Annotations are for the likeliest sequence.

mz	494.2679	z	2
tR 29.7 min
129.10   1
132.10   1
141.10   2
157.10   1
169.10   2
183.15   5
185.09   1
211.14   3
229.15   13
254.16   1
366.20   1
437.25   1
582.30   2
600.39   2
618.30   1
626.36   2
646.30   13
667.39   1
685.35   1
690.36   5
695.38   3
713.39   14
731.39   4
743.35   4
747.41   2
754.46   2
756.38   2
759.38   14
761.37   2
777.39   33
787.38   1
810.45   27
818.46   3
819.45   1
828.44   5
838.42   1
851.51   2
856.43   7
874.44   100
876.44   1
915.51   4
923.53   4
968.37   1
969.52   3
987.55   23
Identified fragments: 132.10 -> y_1 | 141.10 -> internal AP-CO | 157.10 -> internal PS-CO | 169.10 -> internal AP | 183.15 -> a_2 | 185.09 -> internal PS | 211.14 -> b_2 | 229.15 -> y_2 | 626.36 -> y_6-CH4SO | 646.30 -> internal PSSRM[+15.9949]A | 690.36 -> y_6 | 695.38 -> b_7-CH4SO | 713.39 -> y_7-CH4SO | 731.39 -> a_7 | 759.38 -> b_7 | 777.39 -> y_7 | 810.45 -> y_8-CH4SO | 828.44 -> a_8 | 838.42 -> b_8-H2O | 856.43 -> b_8 | 874.44 -> y_8
First choice: LPSSRM[+15.9949]APL [99%]
Formula: C42H74N12O13S | Precursor mass error: -0.7 ppm | Explained intensity: 79% | Bonds covered: 5 of 8 | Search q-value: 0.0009 | From protein: Nucleotide exchange factor SIL1 (SIL1, Q9H173) | Organism: Homo sapiens | Neutral mass: 986.521 Da | Residues whose order the peaks leave open: S4-A7

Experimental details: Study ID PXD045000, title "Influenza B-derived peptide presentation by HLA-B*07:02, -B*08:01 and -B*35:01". The sample analysed here came from Homo sapiens. Experimental condition: strain: C1R.B*07:02; material: B-lymphoblastoid cells; genotype: transfected with HLA-B*07:02; treatment: uninfected; extract: HLA class I peptides immunopurified with W6/32 antibody; fraction: pool 6. The peptides were not produced by a protease digestion step. Instrument of acquisition: Q Exactive.